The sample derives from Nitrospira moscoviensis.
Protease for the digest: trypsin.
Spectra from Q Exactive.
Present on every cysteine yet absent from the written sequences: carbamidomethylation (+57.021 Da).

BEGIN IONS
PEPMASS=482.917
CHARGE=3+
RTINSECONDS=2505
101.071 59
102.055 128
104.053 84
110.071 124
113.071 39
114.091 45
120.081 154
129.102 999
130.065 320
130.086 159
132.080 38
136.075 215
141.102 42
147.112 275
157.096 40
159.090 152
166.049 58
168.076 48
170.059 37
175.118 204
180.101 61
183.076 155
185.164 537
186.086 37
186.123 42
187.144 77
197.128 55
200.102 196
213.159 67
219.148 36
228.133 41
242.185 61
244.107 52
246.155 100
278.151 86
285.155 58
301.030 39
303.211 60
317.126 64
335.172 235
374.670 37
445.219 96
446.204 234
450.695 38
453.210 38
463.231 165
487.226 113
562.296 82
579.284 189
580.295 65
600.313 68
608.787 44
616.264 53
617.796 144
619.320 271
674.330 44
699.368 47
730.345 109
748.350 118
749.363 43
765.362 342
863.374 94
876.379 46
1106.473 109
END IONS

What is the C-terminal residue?
K, that is, lysine.

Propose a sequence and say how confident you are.
VIKGWDEGVQGMK 99%

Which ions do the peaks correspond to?
y1 147.112 | y2 278.151 | y3 335.172 | y4 463.231 | y5 562.296 | y6 619.320 | y7 748.350 | y8 863.374 | y10 1106.473 | y11++ 617.796 | y12++ 674.330 | b2 213.159 | b6 699.368 | y1-H2O 129.102 | y1-NH3 130.086 | y4-H2O 445.219 | y4-NH3 446.204 | y7-H2O 730.345 | y11-H2O++ 608.787 | a2 185.164 | int(GVQ) 285.155 | int(QGM) 317.126 | int(KGWD) 487.226 | immonium Q 101.071 | immonium E 102.055 | immonium M 104.053 | immonium W 159.090

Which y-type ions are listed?
y1, y2, y3, y4, y5, y6, y7, y8, y10, y11 and y12.

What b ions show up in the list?
b2 and b6.

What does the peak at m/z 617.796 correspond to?
At m/z 617.796: y11++, corresponding to the last 11 residues (KGWDEGVQGMK), charge 2+.